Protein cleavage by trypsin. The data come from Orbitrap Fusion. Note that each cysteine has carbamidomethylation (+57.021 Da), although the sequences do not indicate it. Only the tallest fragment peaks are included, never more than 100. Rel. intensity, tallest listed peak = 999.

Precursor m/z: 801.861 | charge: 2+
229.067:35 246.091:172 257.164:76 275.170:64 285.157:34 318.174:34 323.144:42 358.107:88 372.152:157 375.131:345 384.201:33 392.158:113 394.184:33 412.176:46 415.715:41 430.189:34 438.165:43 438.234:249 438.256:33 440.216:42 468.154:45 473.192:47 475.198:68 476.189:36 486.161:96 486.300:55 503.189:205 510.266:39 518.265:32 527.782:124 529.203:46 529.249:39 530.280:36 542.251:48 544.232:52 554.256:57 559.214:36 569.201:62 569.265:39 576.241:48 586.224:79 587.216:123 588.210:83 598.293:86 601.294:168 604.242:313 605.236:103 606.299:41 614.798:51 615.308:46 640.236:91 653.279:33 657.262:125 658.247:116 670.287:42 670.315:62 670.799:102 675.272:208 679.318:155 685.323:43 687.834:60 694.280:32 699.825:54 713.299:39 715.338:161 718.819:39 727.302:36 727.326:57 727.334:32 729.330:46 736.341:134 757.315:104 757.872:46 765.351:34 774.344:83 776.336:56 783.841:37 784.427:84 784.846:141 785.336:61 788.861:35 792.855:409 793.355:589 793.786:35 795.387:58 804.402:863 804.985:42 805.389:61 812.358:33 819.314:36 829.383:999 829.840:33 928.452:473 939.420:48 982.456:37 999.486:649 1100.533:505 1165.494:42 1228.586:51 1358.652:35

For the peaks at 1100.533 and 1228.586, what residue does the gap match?
The gap amounts to 128.053; the matching residue is glutamine (Q) at residue mass 128.059.

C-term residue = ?
It is lysine (K).

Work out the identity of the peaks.
y(2) at 275.170; y(3) at 438.234; y(4) at 601.294; y(5) at 715.338; y(6) at 829.383; y(7) at 928.452; y(8) at 999.486; y(9) at 1100.533; y(10) at 1228.586; y(10)++ at 614.798; y(11)++ at 679.318; y(12)++ at 736.341; b(2) at 246.091; b(3) at 375.131; b(4) at 503.189; b(5) at 604.242; b(6) at 675.272; b(7) at 774.344; b(10) at 1165.494; y(6)-NH3 at 812.358; y(8)-NH3 at 982.456; y(9)-NH3++ at 542.251; y(11)-H2O++ at 670.315; y(11)-NH3++ at 670.799; y(12)-H2O++ at 727.334; b(2)-NH3 at 229.067; b(3)-NH3 at 358.107; b(4)-NH3 at 486.161; b(5)-H2O at 586.224; b(5)-NH3 at 587.216; b(6)-H2O at 657.262; b(6)-NH3 at 658.247; b(7)-NH3 at 757.315; a(4) at 475.198; a(5) at 576.241; prec-H2O++ at 792.855; prec-NH3++ at 793.355; internal-AVN at 285.157; internal-NEQ at 372.152; internal-NNY at 392.158; internal-EQTA at 430.189

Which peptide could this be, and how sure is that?
MNEQTAVNNYYQK [99%]

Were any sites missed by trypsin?
The peptide contains none.

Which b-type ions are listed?
b2, b3, b4, b5, b6, b7 and b10.

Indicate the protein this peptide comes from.
Amidinotransferase (BWK62_01265, A0A246GDU3, Flavobacterium columnare), residues 18 to 30; it is shared, with other genes numbering 9.

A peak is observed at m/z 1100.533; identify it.
mz=1100.533; ion=y(9); description=the last 9 residues (TAVNNYYQK), charge 1+